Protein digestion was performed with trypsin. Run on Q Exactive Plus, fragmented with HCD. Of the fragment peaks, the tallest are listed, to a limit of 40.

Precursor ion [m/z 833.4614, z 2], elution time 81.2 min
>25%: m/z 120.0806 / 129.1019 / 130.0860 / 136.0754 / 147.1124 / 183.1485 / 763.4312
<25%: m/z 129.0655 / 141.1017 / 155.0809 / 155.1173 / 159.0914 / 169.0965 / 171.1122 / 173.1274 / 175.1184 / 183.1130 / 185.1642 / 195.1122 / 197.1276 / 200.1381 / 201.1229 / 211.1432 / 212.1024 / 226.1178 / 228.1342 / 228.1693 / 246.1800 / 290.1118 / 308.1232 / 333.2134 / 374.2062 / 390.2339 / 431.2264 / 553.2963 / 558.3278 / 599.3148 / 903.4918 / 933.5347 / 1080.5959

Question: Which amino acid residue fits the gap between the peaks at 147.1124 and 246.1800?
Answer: Difference 99.0676, in line with valine (V) (residue mass 99.0684).

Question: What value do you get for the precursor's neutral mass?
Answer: 1664.908 Da. Working: subtract the proton mass 1.00728 from the m/z, then multiply by 2.

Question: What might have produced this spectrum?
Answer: KAGESIFGIPIYGSVK
Est. probability: 0.99
Competing matches: none found

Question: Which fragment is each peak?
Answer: 120.08 (F immonium), 129.07 (int AG), 129.10 (y1-H2O), 130.09 (y1-NH3), 136.08 (Y immonium), 147.11 (y1), 171.11 (int GI), 173.13 (int SI-CO), 183.11 (b2-NH3), 183.15 (int IP-CO), 200.14 (b2), 201.12 (int SI), 211.14 (int IP), 228.17 (y2-H2O), 246.18 (y2), 290.11 (int YGS-H2O), 308.12 (int YGS), 333.21 (y3), 374.21 (int PIY), 390.23 (y4), 431.23 (int PIYG), 553.30 (y5), 763.43 (y7), 903.49 (b9), 933.53 (y9), 1080.60 (y10)

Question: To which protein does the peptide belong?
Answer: Succinate--CoA ligase [ADP-forming] subunit alpha (sucD, A0A5S4EK26, Candidatus Accumulibacter), residues 46 to 61.

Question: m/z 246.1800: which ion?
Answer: You are looking at y2 at m/z 246.1800, which corresponds to the last 2 residues (VK), charge 1+.

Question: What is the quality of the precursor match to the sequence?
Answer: Calculated m/z: 833.4642; error: -3.3 ppm.